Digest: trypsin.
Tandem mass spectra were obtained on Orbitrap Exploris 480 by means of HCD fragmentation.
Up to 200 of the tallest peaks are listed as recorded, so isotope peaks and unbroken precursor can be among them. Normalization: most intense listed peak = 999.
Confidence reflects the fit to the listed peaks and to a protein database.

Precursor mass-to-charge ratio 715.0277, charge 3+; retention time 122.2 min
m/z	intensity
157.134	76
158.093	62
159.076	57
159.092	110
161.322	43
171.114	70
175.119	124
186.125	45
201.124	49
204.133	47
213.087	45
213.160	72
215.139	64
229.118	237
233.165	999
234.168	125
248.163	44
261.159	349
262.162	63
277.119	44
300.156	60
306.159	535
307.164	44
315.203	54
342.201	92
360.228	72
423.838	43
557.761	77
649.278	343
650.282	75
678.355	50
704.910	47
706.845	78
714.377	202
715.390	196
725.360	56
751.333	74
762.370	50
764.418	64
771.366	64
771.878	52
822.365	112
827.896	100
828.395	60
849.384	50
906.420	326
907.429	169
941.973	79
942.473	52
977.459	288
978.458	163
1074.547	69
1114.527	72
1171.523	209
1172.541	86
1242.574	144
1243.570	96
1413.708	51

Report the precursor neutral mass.
By the relation M = (m/z − 1.00728) × 3, M is 2142.061 Da.

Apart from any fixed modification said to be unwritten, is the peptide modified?
The answer is no.

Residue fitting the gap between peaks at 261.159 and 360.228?
Measured gap 99.069 versus residue mass 99.068: a match to valine (V).

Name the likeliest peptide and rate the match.
FIVELEGLAGHAGTVPMDMR
ID confidence: secure, 99%

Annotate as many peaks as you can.
* 233.17 = a2
* 306.16 = y2
* 261.16 = b2
* 649.28 = y5
* 906.42 = y8
* 977.46 = y9
* 229.12 = int. VE
* 1171.52 = y11
* 907.43 = y8 iso1
* 978.46 = y9 iso1
* 1242.57 = y12
* 234.17 = a2 iso1
* 175.12 = y1
* 827.90 = y16++
* 1243.57 = y12 iso1
* 342.20 = int. IVE
* 941.97 = y18++
* 706.85 = y14++
* 557.76 = y10++
* 650.28 = y5 iso1
* 1114.53 = y10
* 360.23 = b3
* 213.16 = int. IV
* 171.11 = int. GL
* 771.37 = y15++
* 262.16 = b2 iso1
* 158.09 = y1-NH3
* 828.40 = y16++ iso1
* 300.16 = int. LEG
* 159.08 = int. GT
* 942.47 = y18++ iso1
* 762.37 = y15-H2O++
* 849.38 = y7
* 201.12 = int. TV
* 307.16 = y2 iso1

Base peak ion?
At m/z 233.165: a2, corresponding to the first 2 residues (FI), charge 1+, minus CO.

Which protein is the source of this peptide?
N-carbamoyl-L-amino-acid amidohydrolase (Rmet_3443, Q1LHR1), residues 223 to 242.

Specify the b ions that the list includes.
b2 and b3.

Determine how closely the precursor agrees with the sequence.
+0.5 ppm, based on a calculated m/z of 715.0273.